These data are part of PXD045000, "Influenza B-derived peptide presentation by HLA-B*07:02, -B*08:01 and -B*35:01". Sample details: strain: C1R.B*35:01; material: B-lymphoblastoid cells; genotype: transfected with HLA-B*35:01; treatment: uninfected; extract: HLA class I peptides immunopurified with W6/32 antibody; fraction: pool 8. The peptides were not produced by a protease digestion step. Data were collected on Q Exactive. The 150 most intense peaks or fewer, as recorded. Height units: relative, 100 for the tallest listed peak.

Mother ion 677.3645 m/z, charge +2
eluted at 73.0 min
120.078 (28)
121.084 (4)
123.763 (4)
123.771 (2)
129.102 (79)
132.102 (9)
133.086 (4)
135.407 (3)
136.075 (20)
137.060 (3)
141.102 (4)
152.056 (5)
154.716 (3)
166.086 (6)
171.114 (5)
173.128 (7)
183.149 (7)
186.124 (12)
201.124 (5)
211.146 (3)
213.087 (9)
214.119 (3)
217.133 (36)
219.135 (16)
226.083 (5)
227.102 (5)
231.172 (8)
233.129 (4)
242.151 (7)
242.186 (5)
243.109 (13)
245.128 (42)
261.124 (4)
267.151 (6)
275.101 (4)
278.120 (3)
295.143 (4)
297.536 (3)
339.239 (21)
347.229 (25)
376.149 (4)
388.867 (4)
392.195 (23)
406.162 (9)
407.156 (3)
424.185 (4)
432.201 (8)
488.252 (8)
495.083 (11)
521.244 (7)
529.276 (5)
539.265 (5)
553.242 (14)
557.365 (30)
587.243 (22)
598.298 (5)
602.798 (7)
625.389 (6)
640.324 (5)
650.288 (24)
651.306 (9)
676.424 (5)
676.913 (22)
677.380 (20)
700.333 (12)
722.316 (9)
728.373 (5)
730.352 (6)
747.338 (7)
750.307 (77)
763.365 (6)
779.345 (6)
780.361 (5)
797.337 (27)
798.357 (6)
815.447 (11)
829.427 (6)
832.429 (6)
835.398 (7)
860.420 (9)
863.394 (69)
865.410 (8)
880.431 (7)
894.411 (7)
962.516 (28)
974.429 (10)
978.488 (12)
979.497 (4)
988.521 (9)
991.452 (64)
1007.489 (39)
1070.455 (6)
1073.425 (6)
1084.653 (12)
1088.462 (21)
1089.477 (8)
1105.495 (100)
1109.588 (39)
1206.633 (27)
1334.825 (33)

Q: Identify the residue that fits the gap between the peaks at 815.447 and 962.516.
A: Gap 147.069: phenylalanine (F), residue mass 147.068.

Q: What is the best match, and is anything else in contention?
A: FPFFEEPLKSL
Match probability: 0.99

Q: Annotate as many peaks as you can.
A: y1 (132.102); y2-H2O (201.124); a2 (217.133); y2 (219.135); b2 (245.128); int(PLK) (339.239); y3 (347.229); b3 (392.195); int(FEE) (406.162); int(FFE) (424.185); b4 (539.265); y5 (557.365); b10-H2O++ (602.798); b5-H2O (650.288); int(PFFEEP) (747.338); b6-H2O (779.345); b6 (797.337); y7 (815.447); b7 (894.411); y8 (962.516); a8 (979.497); b8 (1007.489); y9 (1109.588); y10 (1206.633)

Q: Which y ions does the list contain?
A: y1, y2, y3, y5, y7, y8, y9 and y10.

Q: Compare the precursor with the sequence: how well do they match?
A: The error is +9.5 ppm relative to the theoretical m/z of 677.3581.

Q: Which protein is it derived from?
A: Dimethylaniline monooxygenase [N-oxide-forming] 4 (FMO4, P31512), residues 334 to 344.

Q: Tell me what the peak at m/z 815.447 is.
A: The peak at m/z 815.447 is assigned to y7, which represents the last 7 residues (EEPLKSL), charge 1+.